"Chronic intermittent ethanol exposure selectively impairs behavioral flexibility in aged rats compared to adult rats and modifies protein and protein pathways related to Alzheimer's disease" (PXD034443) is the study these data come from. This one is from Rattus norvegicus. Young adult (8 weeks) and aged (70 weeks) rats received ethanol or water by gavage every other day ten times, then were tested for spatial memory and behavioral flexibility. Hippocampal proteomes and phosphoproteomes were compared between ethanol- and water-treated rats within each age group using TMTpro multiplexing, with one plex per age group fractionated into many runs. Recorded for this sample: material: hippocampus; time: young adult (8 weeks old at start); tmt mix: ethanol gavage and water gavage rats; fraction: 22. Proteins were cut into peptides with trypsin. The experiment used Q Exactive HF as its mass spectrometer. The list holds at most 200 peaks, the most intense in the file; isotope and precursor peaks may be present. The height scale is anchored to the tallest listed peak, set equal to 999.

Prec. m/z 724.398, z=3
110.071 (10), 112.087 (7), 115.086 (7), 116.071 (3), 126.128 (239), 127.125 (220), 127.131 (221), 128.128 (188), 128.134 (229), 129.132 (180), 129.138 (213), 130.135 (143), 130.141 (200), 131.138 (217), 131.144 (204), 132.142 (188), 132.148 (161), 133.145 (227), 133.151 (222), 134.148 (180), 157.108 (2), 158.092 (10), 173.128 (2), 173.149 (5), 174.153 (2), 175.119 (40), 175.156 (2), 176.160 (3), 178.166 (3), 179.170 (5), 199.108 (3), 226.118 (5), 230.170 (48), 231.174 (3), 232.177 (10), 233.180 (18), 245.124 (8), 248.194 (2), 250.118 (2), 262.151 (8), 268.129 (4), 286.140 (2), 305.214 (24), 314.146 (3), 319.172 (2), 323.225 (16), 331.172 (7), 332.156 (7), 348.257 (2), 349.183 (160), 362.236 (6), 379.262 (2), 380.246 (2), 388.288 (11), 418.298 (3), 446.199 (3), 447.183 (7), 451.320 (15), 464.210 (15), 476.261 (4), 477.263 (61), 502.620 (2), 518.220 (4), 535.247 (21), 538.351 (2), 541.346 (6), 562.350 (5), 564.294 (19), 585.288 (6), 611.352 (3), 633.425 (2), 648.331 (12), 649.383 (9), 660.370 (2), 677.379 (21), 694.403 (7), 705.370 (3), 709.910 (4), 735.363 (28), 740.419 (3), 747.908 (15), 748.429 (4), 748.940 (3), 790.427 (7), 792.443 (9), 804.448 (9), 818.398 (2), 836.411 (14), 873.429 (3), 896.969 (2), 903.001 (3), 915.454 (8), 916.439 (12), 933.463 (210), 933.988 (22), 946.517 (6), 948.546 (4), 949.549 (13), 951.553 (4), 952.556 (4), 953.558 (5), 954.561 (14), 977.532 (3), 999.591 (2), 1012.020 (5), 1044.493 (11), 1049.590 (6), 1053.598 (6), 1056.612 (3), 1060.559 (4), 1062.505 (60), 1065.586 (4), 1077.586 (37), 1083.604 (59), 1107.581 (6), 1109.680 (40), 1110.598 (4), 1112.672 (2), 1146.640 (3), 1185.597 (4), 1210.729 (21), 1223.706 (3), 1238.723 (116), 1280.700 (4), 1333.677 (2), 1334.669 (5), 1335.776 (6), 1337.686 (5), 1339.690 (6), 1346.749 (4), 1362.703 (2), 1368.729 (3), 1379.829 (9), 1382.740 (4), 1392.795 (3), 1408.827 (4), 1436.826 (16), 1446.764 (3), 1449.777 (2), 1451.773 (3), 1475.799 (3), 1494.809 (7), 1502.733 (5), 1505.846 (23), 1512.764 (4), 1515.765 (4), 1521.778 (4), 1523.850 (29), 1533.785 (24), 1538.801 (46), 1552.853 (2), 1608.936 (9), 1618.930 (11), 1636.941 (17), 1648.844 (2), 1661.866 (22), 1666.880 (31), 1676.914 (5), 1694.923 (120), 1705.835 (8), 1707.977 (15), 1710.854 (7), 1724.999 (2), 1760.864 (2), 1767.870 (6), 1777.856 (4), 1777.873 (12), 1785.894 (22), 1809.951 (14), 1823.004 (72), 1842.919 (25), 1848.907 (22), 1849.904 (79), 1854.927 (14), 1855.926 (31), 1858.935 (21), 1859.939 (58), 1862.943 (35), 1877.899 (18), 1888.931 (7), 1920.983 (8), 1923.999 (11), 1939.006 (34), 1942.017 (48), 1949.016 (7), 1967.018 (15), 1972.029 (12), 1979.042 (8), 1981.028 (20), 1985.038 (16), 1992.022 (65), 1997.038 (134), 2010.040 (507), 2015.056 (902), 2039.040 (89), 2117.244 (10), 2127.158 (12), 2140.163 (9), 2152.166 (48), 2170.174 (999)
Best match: (tmtpro)-GDSLK(tmtpro)EPTSIADSSR (near certain)
PTMs: a TMTpro tag on the N-terminus and a TMTpro tag on K5; Monoisotopic mass: 2170.1727 Da; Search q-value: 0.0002; Species: Rattus norvegicus; Observed mass: 2170.172 Da; Order not fixed by the main ion series: none
Peak annotations:
R-NH3 immonium	112.087
reporter	126.128
reporter	127.125
reporter	127.131
reporter	128.128
reporter	128.134
reporter	129.132
reporter	129.138
reporter	130.135
reporter	130.141
reporter	131.138
reporter	131.144
reporter	132.142
reporter	132.148
reporter	133.145
reporter	133.151
reporter	134.148
y1-H2O	157.108
y1-NH3	158.092
y1	175.119
y2-NH3	245.124
y2	262.151
y5++	268.129
int(PTS)	286.140
whole tag	305.214
y3-H2O	331.172
y3-NH3	332.156
y3	349.183
b1	362.236
y4-H2O	446.199
y4-NH3	447.183
y4	464.210
b2	477.263
y5-NH3	518.220
y5	535.247
b3	564.294
int(PTSIAD)	585.288
b6-NH3++	611.352
int(SLK(tmtpro))	633.425
y6	648.331
a4	649.383
b4	677.379
b8-H2O++	709.910
y7	735.363
y11++	747.908
y12++	804.448
y8-H2O	818.398
y8	836.411
y14-NH3++	896.969
b12-H2O++	903.001
y9-H2O	915.454
y9-NH3	916.439
y9	933.463
b13-H2O++	946.517
y10-H2O	1044.493
y10	1062.505
b5	1109.680
a6	1210.729
b6	1238.723
b7	1335.776
a8	1408.827
b8	1436.826
y11	1494.809
b9-H2O	1505.846
b9	1523.850
a10	1608.936
b10-H2O	1618.930
b10	1636.941
y13-H2O	1676.914
y13	1694.923
b11	1707.977
y14	1809.951
b12	1823.004
b14-H2O	1979.042